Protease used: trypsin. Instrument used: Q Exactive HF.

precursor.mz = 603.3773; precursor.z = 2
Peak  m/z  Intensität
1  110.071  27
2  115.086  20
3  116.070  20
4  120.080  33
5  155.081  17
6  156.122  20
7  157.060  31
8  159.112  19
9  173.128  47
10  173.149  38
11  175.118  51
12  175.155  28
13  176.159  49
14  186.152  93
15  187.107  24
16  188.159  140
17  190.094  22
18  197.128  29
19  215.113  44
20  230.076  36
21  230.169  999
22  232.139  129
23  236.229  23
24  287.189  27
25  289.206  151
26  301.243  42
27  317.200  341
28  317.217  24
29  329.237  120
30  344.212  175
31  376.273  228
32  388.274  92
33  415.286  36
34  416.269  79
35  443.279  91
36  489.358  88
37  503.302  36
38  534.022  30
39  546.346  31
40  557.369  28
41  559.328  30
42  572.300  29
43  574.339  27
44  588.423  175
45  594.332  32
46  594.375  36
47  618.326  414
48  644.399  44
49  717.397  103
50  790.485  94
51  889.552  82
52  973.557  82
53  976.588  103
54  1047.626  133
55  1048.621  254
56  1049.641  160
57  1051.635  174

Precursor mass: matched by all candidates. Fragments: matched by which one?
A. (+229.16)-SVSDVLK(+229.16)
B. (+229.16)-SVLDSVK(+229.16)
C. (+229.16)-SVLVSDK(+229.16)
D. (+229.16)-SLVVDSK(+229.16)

A.

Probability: 0.99
Ions assigned: 230.169 tag ion, 289.206 a1, 317.200 b1, 376.273 y1, 388.274 a2, 416.269 b2, 489.358 y2, 503.302 b3, 588.423 y3, 594.375 prec-H2O 2+, 618.326 b4, 717.397 b5, 790.485 y5, 889.552 y6